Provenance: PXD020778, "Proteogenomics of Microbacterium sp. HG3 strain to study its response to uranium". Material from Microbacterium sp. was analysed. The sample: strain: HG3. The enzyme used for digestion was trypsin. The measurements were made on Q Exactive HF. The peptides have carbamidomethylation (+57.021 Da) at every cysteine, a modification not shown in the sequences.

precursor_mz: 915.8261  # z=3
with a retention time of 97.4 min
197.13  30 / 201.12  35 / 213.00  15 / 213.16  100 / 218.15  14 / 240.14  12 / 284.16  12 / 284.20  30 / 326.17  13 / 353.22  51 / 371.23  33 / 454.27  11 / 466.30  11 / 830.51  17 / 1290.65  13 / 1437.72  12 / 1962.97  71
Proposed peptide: IVASITVVPVEEAFTDEDIRTLEAK
Match confidence: 0.90
PTMs: none | Molecular formula: C122H201N29O42 | Error: +2.9 ppm | Bond coverage: 8 of 24 | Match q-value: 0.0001 | Neutral mass: 2744.456 Da | Residues the ladder does not order: I1-V2, I5-V8, P9-A13, T15-D18, I19-E23, A24-K25
Explained peaks:
197.13	VP internal
201.12	y2-NH3
213.16	b2
218.15	y2
284.20	b3
326.17	PVE internal
353.22	b4-H2O
371.23	b4
466.30	b5-H2O
830.51	y7
1290.65	y11
1437.72	y12
1962.97	y17